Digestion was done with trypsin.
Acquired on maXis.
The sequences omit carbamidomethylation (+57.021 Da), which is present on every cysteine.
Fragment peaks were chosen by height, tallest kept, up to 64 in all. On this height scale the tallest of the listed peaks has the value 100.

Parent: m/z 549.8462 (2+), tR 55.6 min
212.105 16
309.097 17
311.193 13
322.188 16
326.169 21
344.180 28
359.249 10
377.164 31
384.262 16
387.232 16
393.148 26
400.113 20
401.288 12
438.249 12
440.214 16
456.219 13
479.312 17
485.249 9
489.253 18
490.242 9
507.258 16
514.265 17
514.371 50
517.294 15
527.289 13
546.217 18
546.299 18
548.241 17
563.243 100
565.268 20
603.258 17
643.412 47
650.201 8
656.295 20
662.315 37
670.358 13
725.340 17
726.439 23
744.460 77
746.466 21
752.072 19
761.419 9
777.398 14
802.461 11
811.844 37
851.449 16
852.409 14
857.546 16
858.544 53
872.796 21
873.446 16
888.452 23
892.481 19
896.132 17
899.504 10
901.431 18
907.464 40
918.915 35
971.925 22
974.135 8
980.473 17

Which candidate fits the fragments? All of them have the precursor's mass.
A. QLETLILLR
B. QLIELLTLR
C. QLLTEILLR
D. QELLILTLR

C; QLLTEILLR.

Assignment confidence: very high, 99%
Identified fragments:
y3-NH3: 384.262
y3: 401.288
y4: 514.371
y5: 643.412
y6: 744.460
y7: 857.546